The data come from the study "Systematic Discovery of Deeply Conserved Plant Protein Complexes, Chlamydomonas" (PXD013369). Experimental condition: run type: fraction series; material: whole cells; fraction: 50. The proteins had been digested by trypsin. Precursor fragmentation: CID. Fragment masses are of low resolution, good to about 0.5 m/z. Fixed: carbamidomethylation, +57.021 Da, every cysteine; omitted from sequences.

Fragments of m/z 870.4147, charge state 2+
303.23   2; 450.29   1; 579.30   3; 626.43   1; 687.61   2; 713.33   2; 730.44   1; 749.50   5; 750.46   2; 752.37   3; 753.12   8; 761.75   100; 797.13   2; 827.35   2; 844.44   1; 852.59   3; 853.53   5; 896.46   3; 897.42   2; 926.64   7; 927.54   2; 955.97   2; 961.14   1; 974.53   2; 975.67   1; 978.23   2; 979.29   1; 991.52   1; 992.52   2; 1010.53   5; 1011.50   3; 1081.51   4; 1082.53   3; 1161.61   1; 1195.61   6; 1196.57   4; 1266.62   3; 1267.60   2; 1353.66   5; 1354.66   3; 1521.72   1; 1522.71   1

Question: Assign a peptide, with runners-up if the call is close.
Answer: FAPASANANFGIEDSTK, almost certain

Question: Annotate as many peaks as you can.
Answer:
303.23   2 unassigned; 450.29   1 y4; 579.30   3 y5; 626.43   1 unassigned; 687.61   2 unassigned; 713.33   2 unassigned; 730.44   1 unassigned; 749.50   5 y7; 750.46   2 y7 isotope; 752.37   3 y15-H2O(2+); 753.12   8 unassigned; 761.75   100 y15(2+); 797.13   2 y16(2+); 827.35   2 b9-NH3; 844.44   1 b9; 852.59   3 unassigned; 853.53   5 unassigned; 896.46   3 y8; 897.42   2 y8 isotope; 926.64   7 unassigned; 927.54   2 unassigned; 955.97   2 unassigned; 961.14   1 unassigned; 974.53   2 unassigned; 975.67   1 unassigned; 978.23   2 unassigned; 979.29   1 unassigned; 991.52   1 b10; 992.52   2 y9-H2O; 1010.53   5 y9; 1011.50   3 y9 isotope; 1081.51   4 y10; 1082.53   3 y10 isotope; 1161.61   1 b12; 1195.61   6 y11; 1196.57   4 y11 isotope; 1266.62   3 y12; 1267.60   2 y12 isotope; 1353.66   5 y13; 1354.66   3 y13 isotope; 1521.72   1 unassigned; 1522.71   1 unassigned

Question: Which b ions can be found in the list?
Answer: b9, b10 and b12.